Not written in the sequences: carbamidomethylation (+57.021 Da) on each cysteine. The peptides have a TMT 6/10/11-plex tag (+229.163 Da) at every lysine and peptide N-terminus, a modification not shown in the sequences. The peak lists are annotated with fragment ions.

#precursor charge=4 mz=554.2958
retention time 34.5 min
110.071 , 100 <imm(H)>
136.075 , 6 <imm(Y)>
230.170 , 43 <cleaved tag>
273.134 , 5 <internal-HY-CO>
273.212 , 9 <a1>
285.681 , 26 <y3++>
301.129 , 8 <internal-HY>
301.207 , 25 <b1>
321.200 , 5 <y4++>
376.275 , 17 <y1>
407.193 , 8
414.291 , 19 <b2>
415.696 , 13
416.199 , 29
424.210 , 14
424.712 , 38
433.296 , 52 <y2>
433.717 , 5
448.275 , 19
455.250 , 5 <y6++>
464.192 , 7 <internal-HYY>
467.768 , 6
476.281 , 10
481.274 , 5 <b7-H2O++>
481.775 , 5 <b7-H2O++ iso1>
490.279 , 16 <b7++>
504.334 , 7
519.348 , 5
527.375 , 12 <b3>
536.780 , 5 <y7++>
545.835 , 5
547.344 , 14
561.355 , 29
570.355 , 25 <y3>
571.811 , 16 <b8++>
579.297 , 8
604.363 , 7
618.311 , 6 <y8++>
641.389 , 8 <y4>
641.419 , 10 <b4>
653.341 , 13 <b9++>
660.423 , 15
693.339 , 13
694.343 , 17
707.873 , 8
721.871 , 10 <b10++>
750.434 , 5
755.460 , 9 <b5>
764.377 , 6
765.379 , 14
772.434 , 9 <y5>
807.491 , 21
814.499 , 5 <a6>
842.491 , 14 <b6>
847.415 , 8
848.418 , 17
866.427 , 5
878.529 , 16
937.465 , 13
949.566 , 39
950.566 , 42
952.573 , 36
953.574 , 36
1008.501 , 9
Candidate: ALLNNSHYYHMAHGK
P(correct): 0.99
Modified residues: only the fixed ones
Precursor error: -1.3 ppm
Matched intensity: 48%
Source protein: Dihydrolipoyl dehydrogenase, mitochondrial (Dld, O08749)
Organism: Mus musculus
Precursor neutral mass: 2213.154 Da
Residues the ladder does not order: none

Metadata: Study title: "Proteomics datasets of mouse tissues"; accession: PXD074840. Organism: Mus musculus. Protease used: trypsin. How were the spectra acquired? On Orbitrap Exploris 240, using HCD.